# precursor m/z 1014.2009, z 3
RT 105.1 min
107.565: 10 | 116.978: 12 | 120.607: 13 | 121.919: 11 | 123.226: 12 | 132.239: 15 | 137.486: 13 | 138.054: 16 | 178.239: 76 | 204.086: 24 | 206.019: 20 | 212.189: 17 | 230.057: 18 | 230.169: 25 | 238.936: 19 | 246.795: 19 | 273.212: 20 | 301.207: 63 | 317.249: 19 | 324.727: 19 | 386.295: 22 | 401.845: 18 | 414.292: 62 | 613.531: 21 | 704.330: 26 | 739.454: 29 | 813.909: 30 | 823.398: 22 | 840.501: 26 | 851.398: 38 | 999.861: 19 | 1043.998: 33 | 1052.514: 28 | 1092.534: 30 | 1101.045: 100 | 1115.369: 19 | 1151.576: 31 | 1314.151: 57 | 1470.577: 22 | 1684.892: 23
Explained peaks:
230.169 → intact tag
273.212 → a1
301.207 → b1
386.295 → a2
414.292 → b2
739.454 → b5
813.909 → y16^2+
840.501 → b6
1043.998 → y21-17^2+
1052.514 → y21^2+
1092.534 → y22-17^2+
1101.045 → y22^2+
1151.576 → y23^2+
1314.151 → y26^2+
Assignment: (tmt)-ALPVETPPPGPEGAPSAPRPVPGAC(cam)FSR, probability 0.60 or anything else, probability 0.40
Precursor neutral mass: 3039.581 Da

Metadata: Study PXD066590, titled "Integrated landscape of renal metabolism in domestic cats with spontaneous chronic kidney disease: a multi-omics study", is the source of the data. The sample was taken from Felis catus. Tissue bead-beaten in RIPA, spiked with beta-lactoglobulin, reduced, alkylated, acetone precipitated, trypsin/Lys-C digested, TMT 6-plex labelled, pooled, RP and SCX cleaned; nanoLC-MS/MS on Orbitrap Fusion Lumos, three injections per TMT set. The proteins had been digested by trypsin. The experiment used Orbitrap Fusion Lumos as its mass spectrometer.